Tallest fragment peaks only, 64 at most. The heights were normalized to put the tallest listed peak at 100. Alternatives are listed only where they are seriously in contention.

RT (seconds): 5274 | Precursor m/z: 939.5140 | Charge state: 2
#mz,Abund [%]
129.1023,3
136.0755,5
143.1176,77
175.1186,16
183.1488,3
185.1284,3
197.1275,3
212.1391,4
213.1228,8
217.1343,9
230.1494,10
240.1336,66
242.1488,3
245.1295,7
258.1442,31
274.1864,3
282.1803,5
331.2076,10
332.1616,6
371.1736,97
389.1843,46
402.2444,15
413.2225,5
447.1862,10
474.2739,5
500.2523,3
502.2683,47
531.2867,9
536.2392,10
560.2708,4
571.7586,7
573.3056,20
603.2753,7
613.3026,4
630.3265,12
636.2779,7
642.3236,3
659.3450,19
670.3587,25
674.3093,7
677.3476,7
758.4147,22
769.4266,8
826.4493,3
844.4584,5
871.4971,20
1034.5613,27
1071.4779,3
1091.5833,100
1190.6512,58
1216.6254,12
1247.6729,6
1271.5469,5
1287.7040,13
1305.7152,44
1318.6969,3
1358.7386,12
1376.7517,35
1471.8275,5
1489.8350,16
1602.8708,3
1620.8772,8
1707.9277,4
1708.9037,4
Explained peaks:
175.1186: y1
274.1864: y2
331.2076: y3
402.2444: y4
531.2867: y5
659.3450: y6
758.4147: y7
871.4971: y8
1034.5613: y9
1091.5833: y10
1190.6512: y11
1620.8772: y15
258.1442: b2
844.4584: b8
642.3236: y6-NH3
1602.8708: y15-H2O
240.1336: b2-H2O
500.2523: b4-H2O
670.3587: b6-H2O
769.4266: b7-H2O
826.4493: b8-H2O
143.1176: a1
230.1494: a2
185.1284: internal-LA
332.1616: internal-M(+15.99)LA
136.0755: imm Y
Hits: {"(+57.02)-ISM(+15.99)LAVVGYLVQEAGVR": "45%"}
Precursor neutral mass: 1877.013 Da

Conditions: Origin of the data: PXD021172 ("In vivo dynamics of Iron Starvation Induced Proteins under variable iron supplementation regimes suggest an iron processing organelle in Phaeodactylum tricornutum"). The sample is from Phaeodactylum tricornutum. Sample conditions: material: cells. Peptides were generated by digestion with trypsin. The instrument was Q Exactive Plus.